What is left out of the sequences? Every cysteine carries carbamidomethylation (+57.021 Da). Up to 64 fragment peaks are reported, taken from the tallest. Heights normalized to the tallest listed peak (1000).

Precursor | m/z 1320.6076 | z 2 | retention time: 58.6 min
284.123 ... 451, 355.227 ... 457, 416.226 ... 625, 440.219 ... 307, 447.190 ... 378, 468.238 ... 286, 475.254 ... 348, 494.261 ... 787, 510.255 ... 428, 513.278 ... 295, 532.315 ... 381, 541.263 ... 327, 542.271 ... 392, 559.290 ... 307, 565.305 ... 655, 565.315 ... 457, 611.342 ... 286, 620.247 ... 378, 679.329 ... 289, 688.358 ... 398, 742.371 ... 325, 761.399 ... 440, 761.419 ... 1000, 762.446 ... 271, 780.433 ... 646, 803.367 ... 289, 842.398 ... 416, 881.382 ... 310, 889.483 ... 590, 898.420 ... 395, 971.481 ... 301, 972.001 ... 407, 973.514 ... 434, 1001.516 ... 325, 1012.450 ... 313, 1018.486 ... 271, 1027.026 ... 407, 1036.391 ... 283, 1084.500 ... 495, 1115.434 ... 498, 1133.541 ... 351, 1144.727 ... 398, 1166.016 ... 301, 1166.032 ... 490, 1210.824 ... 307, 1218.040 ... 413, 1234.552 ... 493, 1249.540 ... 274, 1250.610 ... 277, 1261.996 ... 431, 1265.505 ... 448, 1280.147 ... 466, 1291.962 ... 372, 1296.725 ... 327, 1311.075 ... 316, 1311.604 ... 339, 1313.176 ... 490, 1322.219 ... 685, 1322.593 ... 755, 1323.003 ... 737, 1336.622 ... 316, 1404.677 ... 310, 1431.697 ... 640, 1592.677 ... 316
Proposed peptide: FYYLTDLGEECSLCQPVAAEFK
Certainty: low, 60%
Observed mass: 2639.201 Da
Assigned peaks: 494.26 y4 | 565.31 y5 | 761.42 y7 | 803.37 b6 | 889.48 y8 | 898.42 b7-H2O | 1084.50 b9-H2O | 1311.60 prec-H2O²⁺

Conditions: Organism of origin: Candidatus Lokiarchaeum ossiferum. The sample: material: formaldehyde-crosslinked cell lysate; treatment: IgG beads (control); extract: immunoprecipitation, on-bead digest. Digestion protease: trypsin. Note that the instrument was timsTOF HT.